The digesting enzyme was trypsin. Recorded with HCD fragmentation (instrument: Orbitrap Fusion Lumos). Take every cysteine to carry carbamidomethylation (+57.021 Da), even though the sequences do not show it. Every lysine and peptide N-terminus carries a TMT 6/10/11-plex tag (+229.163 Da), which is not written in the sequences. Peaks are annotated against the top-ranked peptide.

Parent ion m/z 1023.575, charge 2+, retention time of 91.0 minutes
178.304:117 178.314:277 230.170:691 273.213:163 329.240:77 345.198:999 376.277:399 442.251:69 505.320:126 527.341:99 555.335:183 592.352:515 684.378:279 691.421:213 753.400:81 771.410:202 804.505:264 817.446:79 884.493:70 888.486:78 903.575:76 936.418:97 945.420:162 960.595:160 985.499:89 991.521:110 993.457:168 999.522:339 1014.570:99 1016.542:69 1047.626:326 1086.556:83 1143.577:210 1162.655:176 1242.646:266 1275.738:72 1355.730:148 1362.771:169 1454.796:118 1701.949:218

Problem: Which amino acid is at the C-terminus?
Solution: K = lysine.

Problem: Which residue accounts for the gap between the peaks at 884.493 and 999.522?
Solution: Spacing 115.029 -> aspartate (D), residue mass 115.027.

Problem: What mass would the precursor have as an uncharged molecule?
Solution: From (m/z − 1.00728) × 2 we get 2045.135 Da.

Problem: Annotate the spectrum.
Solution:
376.277,y1 +K
505.320,y2 +E
592.352,y3 +S
691.421,y4 +V
804.505,y5 +L
903.575,y6 +V
960.595,y7 +G
1047.626,y8 +S
1162.655,y9 +D
1275.738,y10 +I
1362.771,y11 +S
1701.949,y14 +PLE
345.198,b1 +D
442.251,b2 +P
555.335,b3 +L
684.378,b4 +E
771.410,b5 +S
884.493,b6 +I
999.522,b7 +D
1086.556,b8 +S
1143.577,b9 +G
1242.646,b10 +V
1355.730,b11 +L
1454.796,b12 +V
753.400,b5-H2O
527.341,a3
1014.570,prec-H2O²⁺
230.170,cleaved tag

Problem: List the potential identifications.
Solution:
1. DPLESIDSGVLVSEK (prob. 99%)

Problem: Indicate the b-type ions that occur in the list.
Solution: b1, b2, b3, b4, b5, b6, b7, b8, b9, b10, b11 and b12.

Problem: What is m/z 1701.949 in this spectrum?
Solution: It is y14 at m/z 1701.949: the last 14 residues (PLESIDSGVLVSEK), charge 1+.

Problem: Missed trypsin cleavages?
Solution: No.